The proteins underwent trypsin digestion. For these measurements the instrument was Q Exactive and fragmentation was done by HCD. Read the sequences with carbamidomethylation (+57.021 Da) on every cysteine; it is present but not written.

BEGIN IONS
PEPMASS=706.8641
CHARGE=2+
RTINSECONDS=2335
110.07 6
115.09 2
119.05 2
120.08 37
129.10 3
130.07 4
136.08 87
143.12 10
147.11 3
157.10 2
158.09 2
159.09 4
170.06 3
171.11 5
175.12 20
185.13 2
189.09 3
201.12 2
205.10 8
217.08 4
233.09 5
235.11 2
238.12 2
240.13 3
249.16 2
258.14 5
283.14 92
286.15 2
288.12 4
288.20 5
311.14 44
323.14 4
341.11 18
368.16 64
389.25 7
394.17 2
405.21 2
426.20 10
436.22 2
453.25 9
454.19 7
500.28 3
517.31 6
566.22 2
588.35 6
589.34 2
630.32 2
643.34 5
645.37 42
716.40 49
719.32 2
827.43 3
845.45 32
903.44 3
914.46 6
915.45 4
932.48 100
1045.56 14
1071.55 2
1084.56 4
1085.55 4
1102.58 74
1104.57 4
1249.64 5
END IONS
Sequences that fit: {"YFGLSEAGAQTIR": "50%", "YFGLSEAGAQTLR": "50%"}
Explained peaks, taking the likeliest candidate: 175.12 y1; 288.20 y2; 389.25 y3; 517.31 y4; 588.35 y5; 645.37 y6; 716.40 y7; 845.45 y8; 932.48 y9; 1045.56 y10; 1102.58 y11; 311.14 b2; 368.16 b3; 158.09 y1-17; 500.28 y4-17; 827.43 y8-18; 914.46 y9-18; 915.45 y9-17; 1084.56 y11-18; 1085.55 y11-17; 283.14 a2; 143.12 internal-GL-28; 171.11 internal-GL; 189.09 internal-SE-28; 201.12 internal-LS; 205.10 internal-FG; 217.08 internal-SE; 240.13 internal-GLS-18; 258.14 internal-GLS; 288.12 internal-SEA; 405.21 internal-FGLS; 120.08 Imm-F; 136.08 Imm-Y